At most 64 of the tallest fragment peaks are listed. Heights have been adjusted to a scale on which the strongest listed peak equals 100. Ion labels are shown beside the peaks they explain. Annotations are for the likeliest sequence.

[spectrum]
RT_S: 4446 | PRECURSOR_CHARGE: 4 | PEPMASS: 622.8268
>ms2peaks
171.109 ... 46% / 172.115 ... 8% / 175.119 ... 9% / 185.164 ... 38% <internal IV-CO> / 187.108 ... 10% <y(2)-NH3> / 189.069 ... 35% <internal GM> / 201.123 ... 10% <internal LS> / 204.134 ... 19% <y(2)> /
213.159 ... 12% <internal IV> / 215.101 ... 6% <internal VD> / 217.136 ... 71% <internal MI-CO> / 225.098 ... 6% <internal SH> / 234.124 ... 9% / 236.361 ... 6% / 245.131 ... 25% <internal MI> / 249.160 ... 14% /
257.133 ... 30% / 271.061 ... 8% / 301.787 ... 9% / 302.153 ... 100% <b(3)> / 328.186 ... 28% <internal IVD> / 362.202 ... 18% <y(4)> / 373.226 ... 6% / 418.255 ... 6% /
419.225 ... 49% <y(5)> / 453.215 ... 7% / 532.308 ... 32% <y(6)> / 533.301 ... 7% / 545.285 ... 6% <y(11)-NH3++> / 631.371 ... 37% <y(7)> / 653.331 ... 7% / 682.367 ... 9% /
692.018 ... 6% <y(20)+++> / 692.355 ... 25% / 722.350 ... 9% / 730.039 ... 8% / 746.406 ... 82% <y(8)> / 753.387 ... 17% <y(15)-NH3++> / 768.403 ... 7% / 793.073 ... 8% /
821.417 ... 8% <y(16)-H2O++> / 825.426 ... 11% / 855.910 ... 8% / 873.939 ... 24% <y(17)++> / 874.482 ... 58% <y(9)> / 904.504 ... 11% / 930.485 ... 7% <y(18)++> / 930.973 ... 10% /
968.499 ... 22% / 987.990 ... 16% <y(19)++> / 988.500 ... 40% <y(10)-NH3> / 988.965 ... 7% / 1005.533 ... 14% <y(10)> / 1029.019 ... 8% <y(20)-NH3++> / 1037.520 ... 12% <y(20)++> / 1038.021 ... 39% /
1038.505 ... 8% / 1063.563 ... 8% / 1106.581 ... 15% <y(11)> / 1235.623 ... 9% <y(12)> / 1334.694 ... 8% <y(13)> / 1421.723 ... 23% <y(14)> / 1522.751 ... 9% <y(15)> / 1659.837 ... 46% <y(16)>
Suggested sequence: IGMIVDLSHTSVETMKDVLGGTGK, very high
Formula: C106H182N28O36S2
Monoisotopic mass: 2487.2713 Da
Explained intensity: 71%
Bond coverage: 19 of 23
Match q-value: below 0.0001
Taxon: Sordaria macrospora

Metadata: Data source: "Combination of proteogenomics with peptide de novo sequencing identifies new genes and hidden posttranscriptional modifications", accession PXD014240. Sample origin: Sordaria macrospora. Recorded for this sample: strain: R19027 (wild type); genotype: wild type; genome: PRJNA391581; material: mycelium; time: 7 days; medium: BMM liquid medium; method: trypsin digestion, pH 8. Peptides were produced with trypsin as the protease.